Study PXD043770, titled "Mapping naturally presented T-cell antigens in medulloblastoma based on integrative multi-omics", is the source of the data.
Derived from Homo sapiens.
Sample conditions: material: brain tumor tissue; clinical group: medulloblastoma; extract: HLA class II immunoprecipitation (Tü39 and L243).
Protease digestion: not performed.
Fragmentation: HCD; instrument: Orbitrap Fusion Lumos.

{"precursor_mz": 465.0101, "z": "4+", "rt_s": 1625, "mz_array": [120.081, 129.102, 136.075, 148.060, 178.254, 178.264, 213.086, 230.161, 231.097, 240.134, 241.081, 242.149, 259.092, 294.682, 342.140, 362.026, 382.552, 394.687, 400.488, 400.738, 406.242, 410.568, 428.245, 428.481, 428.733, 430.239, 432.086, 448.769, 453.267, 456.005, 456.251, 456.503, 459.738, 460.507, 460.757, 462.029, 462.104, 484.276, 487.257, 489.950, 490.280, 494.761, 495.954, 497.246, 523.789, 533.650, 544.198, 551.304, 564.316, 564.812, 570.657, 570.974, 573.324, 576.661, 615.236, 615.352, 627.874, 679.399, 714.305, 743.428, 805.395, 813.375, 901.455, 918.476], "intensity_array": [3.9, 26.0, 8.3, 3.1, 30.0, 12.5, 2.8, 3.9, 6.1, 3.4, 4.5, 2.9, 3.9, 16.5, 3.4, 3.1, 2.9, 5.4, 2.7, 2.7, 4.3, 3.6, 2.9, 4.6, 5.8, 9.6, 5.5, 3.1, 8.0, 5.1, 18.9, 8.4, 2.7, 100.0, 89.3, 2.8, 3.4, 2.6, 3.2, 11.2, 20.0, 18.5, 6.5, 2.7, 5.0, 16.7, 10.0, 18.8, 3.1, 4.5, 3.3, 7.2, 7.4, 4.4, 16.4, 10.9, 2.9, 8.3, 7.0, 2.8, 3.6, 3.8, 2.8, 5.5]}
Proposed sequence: EEIQKKLEAAEERRK
Assignment confidence: high
Modifications: none | Chemical formula: C78H137N25O27 | Precursor mass error: -0.2 ppm | Share of listed intensity explained: 59% | Backbone bonds with an ion: 11 of 14 | Stretches of unproven order: A9-E11
Identified fragments: 129.102 is y1-H2O+; 230.161 is y3++; 231.097 is a2+; 241.081 is b2-H2O+; 242.149 is internal IQ; 259.092 is b2+; 294.682 is y4++; 400.488 is y13++++; 400.738 is y13++++ isotope; 410.568 is y10+++; 430.239 is y7++; 453.267 is y11+++; 460.507 is precursor-H2O++++; 460.757 is precursor-NH3++++; 494.761 is y8++; 495.954 is y12+++; 533.650 is y13+++; 551.304 is y9++; 570.974 is b14+++; 576.661 is y14+++; 615.352 is y10++; 679.399 is y11++; 743.428 is y12++
Likely also present: KRDNYQIKVVASDHGE [z=4] - 148.060 is y1+; 342.140 is y3+; 544.198 is y5+; 615.236 is y6+; 714.305 is y7+; 805.395 is b6+; 813.375 is y8+; 918.476 is b7+